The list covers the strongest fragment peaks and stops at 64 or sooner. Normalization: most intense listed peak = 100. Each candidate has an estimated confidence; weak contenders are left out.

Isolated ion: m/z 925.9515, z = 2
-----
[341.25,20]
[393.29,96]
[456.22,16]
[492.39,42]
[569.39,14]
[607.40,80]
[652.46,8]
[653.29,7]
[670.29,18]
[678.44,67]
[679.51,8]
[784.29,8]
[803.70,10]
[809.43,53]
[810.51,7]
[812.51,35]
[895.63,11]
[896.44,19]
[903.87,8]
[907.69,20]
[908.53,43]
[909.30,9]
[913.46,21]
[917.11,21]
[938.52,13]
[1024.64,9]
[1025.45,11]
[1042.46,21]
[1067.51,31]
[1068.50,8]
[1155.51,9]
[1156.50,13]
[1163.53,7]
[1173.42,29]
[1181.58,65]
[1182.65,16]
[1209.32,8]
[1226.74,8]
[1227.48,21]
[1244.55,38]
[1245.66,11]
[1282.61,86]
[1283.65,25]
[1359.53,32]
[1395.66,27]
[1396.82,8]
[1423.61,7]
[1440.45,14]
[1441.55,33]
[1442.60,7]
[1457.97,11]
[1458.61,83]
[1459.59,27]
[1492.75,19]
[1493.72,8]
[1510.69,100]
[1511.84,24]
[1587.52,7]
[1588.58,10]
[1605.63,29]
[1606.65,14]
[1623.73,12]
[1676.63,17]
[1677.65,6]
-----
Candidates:
- NLIDLTNEEMADVFAR (prob. 0.99)
PTMs: none
Calculated mass: 1849.8880 Da
Intensity explained: 88%
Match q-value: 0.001
Neutral mass: 1849.888 Da
Identified fragments:
-----
[341.25,20] = b3
[393.29,96] = y3
[456.22,16] = b4
[492.39,42] = y4
[569.39,14] = b5
[607.40,80] = y5
[652.46,8] = b6-H2O
[653.29,7] = unknown
[670.29,18] = b6
[678.44,67] = y6
[679.51,8] = y6 isotope
[784.29,8] = b7
[803.70,10] = unknown
[809.43,53] = y7
[810.51,7] = y7 isotope
[812.51,35] = y14++
[895.63,11] = unknown
[896.44,19] = b8-NH3
[903.87,8] = unknown
[907.69,20] = unknown
[908.53,43] = unknown
[909.30,9] = unknown
[913.46,21] = b8
[917.11,21] = parent-H2O++
[938.52,13] = y8
[1024.64,9] = b9-H2O
[1025.45,11] = b9-NH3
[1042.46,21] = b9
[1067.51,31] = y9
[1068.50,8] = y9 isotope
[1155.51,9] = b10-H2O
[1156.50,13] = b10-NH3
[1163.53,7] = y10-H2O
[1173.42,29] = b10
[1181.58,65] = y10
[1182.65,16] = y10 isotope
[1209.32,8] = unknown
[1226.74,8] = b11-H2O
[1227.48,21] = b11-NH3
[1244.55,38] = b11
[1245.66,11] = b11 isotope
[1282.61,86] = y11
[1283.65,25] = y11 isotope
[1359.53,32] = b12
[1395.66,27] = y12
[1396.82,8] = y12 isotope
[1423.61,7] = unknown
[1440.45,14] = unknown
[1441.55,33] = unknown
[1442.60,7] = unknown
[1457.97,11] = unknown
[1458.61,83] = b13
[1459.59,27] = b13 isotope
[1492.75,19] = y13-H2O
[1493.72,8] = y13-H2O isotope
[1510.69,100] = y13
[1511.84,24] = y13 isotope
[1587.52,7] = b14-H2O
[1588.58,10] = b14-NH3
[1605.63,29] = b14
[1606.65,14] = b14 isotope
[1623.73,12] = y14
[1676.63,17] = b15
[1677.65,6] = b15 isotope
-----

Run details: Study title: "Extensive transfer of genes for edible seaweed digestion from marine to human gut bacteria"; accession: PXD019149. The specimen is from Bacteroides thetaiotaomicron. The sample: strain: 3731. Cleavage enzyme: trypsin. Run on LTQ Orbitrap Classic. Expect fragment mass errors of up to 0.5 m/z.